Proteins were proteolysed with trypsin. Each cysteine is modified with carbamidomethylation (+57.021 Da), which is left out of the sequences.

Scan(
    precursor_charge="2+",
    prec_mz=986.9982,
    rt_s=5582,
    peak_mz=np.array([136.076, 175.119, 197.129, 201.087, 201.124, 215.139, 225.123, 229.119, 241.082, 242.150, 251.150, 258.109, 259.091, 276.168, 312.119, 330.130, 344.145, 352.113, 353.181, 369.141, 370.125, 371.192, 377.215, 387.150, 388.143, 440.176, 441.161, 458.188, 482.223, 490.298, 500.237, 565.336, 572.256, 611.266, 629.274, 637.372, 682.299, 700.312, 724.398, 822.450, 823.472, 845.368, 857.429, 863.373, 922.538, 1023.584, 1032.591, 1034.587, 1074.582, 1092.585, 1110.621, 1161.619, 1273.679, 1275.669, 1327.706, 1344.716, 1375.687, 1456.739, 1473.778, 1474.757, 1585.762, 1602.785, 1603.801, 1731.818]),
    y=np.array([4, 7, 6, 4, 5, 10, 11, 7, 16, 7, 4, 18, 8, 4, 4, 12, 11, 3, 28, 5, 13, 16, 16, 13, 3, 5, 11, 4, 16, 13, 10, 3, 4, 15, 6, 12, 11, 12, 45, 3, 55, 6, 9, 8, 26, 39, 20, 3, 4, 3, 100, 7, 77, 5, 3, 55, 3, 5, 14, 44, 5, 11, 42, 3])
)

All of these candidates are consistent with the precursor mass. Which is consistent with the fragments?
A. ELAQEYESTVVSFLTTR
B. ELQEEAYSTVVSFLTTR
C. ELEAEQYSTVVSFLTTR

The answer is B, ELQEEAYSTVVSFLTTR.

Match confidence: high
Identified fragments: 1110.621 y_10 | 1273.679 y_11 | 823.472 y_7 | 1344.716 y_12 | 724.398 y_6 | 1023.584 y_9 | 353.181 b_3-18 | 922.538 y_8 | 258.109 QE internal | 241.082 EE-18 internal | 482.223 b_4-18 | 377.215 y_3 | 371.192 b_3 | 611.266 b_5-18 | 1473.778 y_13 | 490.298 y_4 | 387.150 QEE internal | 700.312 b_6 | 637.372 y_5 | 330.130 EEA internal | 682.299 b_6-18 | 225.123 b_2-18 | 1602.785 y_14 | 500.237 b_4 | 215.139 a_2 | 857.429 y_15-17^2+ | 863.373 b_7 | 259.091 EE internal | 242.150 LQ internal | 175.119 y_1 | 629.274 b_5 | 845.368 b_7-18 | 201.124 TV internal | 1456.739 y_13-17 | 1585.762 y_14-17 | 369.141 QEE-18 internal | 276.168 y_2 | 458.188 QEEA internal | 312.119 EEA-18 internal | 201.087 EA internal | 136.076 Y immonium | 1092.585 y_10-18 | 1327.706 y_12-17